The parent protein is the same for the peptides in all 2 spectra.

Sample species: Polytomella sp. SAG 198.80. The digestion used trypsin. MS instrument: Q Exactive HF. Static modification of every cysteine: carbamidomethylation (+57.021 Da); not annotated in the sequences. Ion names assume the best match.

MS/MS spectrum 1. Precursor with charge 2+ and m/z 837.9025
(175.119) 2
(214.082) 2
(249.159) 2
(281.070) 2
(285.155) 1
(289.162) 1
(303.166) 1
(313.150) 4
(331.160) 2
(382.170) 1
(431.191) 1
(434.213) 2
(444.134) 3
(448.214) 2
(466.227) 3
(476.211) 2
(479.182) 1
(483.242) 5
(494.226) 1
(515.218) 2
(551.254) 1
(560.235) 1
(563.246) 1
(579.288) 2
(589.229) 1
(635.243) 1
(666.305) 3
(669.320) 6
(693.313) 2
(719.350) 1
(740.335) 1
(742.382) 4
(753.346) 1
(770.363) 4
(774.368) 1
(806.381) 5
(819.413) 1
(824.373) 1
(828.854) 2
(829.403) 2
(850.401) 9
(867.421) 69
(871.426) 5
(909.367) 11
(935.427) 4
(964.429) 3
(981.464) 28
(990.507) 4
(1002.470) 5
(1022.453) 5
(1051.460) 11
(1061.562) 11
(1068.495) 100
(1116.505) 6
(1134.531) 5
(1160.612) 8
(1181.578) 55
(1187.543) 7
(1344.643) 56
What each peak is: 175.119 (y1); 214.082 (b3-H2O); 303.166 (a4); 313.150 (b4-H2O); 331.160 (b4); 434.213 (y7^2); 466.227 (a5); 476.211 (b5-H2O); 483.242 (y4); 494.226 (b5); 669.320 (y5); 693.313 (internal PTWGNH); 753.346 (y6-NH3); 770.363 (y6); 850.401 (y7-NH3); 867.421 (y7); 964.429 (y8-NH3); 981.464 (y8); 1051.460 (y9-NH3); 1068.495 (y9); 1181.578 (y10); 1344.643 (y11)
Best candidate: GSSVYISNPTWGNHR
Estimated probability: 0.99
Also possible: -

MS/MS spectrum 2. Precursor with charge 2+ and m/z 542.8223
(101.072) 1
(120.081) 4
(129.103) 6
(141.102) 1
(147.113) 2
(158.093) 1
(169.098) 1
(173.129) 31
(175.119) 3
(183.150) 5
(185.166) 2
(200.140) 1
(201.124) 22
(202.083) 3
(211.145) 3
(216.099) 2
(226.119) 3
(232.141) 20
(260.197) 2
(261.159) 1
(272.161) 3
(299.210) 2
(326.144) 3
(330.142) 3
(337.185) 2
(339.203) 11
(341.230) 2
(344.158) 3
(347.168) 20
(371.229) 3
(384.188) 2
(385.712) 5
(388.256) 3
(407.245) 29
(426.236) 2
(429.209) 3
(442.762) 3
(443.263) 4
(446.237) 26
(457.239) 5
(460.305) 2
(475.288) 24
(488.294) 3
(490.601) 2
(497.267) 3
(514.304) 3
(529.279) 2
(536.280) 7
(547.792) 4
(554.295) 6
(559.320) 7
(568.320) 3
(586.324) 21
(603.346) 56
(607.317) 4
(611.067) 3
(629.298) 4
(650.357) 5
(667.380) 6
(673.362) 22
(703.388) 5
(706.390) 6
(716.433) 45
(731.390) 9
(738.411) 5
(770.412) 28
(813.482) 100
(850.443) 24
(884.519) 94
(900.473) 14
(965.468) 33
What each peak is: 101.072 (immonium Q); 129.103 (y1-H2O); 141.102 (internal AP-CO); 147.113 (y1); 169.098 (internal AP); 173.129 (a2); 183.150 (internal PI-CO); 201.124 (b2); 211.145 (internal PI); 216.099 (internal QS); 260.197 (y2); 272.161 (b3); 326.144 (internal QSQ-H2O); 339.203 (internal PIQ); 344.158 (internal QSQ); 371.229 (y3-NH3); 388.256 (y3); 407.245 (y7^2); 426.236 (internal PIQS); 442.762 (y8^2); 457.239 (internal IQSQ); 475.288 (y4); 554.295 (internal PIQSQ); 586.324 (y5-NH3); 603.346 (y5); 667.380 (internal PIQSQL); 716.433 (y6); 813.482 (y7); 884.519 (y8)
Best candidate: TVAPIQSQLK
Estimated probability: 0.99
Also possible: -

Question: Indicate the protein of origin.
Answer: Aspartate aminotransferase (PPAR00522_LOCUS18601, A0A7S0YPE3, Polytomella parva).

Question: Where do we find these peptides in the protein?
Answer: GSSVYISNPTWGNHR (167-181), TVAPIQSQLK (315-324).

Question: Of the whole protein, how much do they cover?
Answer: 25 of the 450 residues, or 6%.